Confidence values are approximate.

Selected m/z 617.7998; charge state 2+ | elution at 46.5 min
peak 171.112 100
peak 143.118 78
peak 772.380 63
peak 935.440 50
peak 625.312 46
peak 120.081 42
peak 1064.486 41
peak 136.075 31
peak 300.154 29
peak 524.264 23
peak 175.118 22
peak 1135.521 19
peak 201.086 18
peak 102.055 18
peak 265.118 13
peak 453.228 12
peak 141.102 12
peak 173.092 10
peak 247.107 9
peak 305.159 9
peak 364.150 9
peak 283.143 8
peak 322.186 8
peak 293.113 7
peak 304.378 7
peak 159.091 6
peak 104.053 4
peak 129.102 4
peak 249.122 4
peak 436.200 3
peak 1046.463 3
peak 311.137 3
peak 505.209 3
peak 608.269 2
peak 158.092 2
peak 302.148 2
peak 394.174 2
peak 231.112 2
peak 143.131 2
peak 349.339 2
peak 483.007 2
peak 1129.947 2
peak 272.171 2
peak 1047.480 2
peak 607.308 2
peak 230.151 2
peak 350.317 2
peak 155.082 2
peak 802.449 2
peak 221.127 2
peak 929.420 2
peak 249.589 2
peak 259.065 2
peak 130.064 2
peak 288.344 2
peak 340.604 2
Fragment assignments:
y1 175.118
y2 322.186
y3 453.228
y4 524.264
y5 625.312
y6 772.380
y7 935.440
y8 1064.486
y9 1135.521
b2 171.112
b3 300.154
y1-NH3 158.092
y2-NH3 305.159
y3-NH3 436.200
a2 143.118
int. TA-H2O 155.082
int. TA 173.092
int. AE 201.086
int. FT-CO 221.127
int. FT-H2O 231.112
int. FT 249.122
int. EY-CO 265.118
int. YF-CO 283.143
int. EY 293.113
int. YF 311.137
int. AEY 364.150
imm E 102.055
imm M 104.053
imm F 120.081
imm Y 136.075
Sequence: VAEYFTAMFR
Estimated confidence: 99%
Alternative assignments: none in contention
Mods: none
Monoisotopic mass: 1233.5852 Da
Explained intensity: 89%
Bond coverage: 9 of 9
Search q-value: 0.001
Precursor neutral mass: 1233.585 Da
Order taken from the database: none

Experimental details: The sample was obtained from Prorocentrum donghaiense. Sample conditions: material: cells (field phytoplankton); setting: coastal sea, dinoflagellate bloom area; extract: tryptic peptides, high-pH reversed-phase fraction. Proteins were digested with trypsin. The measurements used Q Exactive HF as the mass spectrometer and HCD for fragmentation.